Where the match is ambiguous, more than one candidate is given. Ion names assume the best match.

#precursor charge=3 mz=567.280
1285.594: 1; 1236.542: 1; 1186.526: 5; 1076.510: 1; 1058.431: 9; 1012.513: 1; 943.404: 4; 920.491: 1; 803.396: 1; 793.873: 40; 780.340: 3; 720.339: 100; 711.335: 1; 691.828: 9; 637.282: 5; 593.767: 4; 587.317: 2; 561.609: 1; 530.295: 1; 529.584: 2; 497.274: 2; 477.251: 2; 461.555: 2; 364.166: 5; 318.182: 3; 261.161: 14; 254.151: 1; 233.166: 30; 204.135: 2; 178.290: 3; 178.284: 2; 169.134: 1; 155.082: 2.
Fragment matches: 204.135 is y2+ | 364.166 is y3+ | 477.251 is y4+ | 637.282 is y5+ | 780.340 is y6+ | 943.404 is y7+ | 1058.431 is y8+ | 1186.526 is y9+ | 593.767 is y9++ | 1285.594 is y10+ | 691.828 is y11++ | 461.555 is y11+++ | 720.339 is y12++ | 793.873 is y13++ | 529.584 is y13+++ | 261.161 is b2+ | 318.182 is b3+ | 920.491 is b8+ | 711.335 is y12-H2O++ | 233.166 is a2+ | 561.609 is precursor-NH3+++ | 155.082 is internal GP | 254.151 is internal GPV
Rank 1: IFGPVKDYE[Methyl]C[Carbamidomethyl]LC[Carbamidomethyl]GK (fairly confident)
Mods: methylation on E9, carbamidomethylation on C10 and carbamidomethylation on C12 | Formula: C76H118N18O22S2 | Calculated monoisotopic mass: 1698.8109 Da | Explained intensity: 94% | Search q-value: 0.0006 | Protein match: DNA-directed RNA polymerase subunit beta' (rpoC, P0A8T8) | Protein positions: 61-74 | Organism: Escherichia coli | Observed mass: 1698.818 Da

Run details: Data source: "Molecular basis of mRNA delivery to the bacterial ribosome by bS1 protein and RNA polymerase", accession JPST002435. The biological source of the sample is Escherichia coli. enzyme=trypsin. How were the spectra acquired? On Orbitrap Fusion Lumos, using HCD.